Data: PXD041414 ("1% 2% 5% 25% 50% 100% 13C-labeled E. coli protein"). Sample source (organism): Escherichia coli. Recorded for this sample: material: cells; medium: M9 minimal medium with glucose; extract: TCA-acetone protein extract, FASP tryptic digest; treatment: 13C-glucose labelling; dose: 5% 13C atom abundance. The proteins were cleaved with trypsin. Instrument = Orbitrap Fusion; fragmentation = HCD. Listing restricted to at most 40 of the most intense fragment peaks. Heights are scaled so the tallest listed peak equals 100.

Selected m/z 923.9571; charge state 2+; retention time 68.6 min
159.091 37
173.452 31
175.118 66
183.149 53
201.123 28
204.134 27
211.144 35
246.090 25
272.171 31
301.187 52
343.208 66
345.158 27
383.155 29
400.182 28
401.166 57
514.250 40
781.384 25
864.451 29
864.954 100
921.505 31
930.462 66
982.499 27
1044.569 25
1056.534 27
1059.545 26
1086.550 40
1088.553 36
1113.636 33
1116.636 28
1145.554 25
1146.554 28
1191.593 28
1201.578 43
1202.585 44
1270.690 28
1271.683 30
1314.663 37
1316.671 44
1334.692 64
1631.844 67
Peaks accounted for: 175.118 y1, 930.462 y9, 1086.550 y11, 1201.578 y12, 1314.663 y13, 401.166 b4-H2O, 514.250 b5-H2O, 1202.585 y12 13C
Best hit: DTTTIIDGVGEEAAIQGR as its M+1 isotope
Chance of being right: 90%
Modifications: none
Formula: C76H128N22O31
Explained intensity: 25%
Observed mass: 1845.900 Da (M+1 peak)
Residues the ladder does not order: D1-I5, G8-V9, G10-G17